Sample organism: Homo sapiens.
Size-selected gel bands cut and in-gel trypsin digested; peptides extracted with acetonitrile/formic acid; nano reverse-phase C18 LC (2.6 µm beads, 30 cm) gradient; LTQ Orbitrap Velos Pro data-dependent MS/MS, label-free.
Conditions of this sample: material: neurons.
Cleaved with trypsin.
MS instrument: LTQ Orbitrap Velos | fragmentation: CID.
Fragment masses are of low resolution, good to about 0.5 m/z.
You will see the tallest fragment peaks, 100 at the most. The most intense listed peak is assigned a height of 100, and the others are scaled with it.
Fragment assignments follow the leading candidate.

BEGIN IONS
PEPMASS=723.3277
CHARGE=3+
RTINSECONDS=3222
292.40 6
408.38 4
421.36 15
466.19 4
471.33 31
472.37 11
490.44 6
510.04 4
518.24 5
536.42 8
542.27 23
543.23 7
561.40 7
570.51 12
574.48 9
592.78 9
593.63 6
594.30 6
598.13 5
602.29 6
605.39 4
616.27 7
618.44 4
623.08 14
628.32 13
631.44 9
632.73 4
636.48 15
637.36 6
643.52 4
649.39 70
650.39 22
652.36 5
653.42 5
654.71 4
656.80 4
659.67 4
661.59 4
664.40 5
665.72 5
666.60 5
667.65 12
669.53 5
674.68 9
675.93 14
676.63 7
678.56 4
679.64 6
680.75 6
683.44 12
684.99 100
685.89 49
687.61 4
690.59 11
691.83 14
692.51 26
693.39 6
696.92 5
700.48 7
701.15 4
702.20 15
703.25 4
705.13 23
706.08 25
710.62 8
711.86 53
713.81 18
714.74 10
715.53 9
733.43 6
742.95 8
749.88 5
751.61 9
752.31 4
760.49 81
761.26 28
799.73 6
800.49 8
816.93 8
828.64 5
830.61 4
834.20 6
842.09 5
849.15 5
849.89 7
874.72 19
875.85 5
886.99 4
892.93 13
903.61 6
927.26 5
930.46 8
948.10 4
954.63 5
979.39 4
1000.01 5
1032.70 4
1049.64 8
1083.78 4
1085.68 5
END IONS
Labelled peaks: [(471.33, "y4"), (570.51, "y5"), (542.27, "y9²⁺"), (592.78, "y10²⁺"), (636.48, "y11²⁺"), (684.99, "y12²⁺"), (760.49, "y13²⁺"), (816.93, "y14²⁺"), (874.72, "y15²⁺"), (421.36, "b3"), (536.42, "b4"), (649.39, "b5"), (675.93, "y12-H2O²⁺"), (751.61, "y13-H2O²⁺"), (472.37, "y4 isotope"), (650.39, "b5 isotope")]
Rank 1: KYEDIC(+47.98)PSTHNM(+15.99)DVPNIK
Estimated confidence: likely
Neutral mass: 2166.961 Da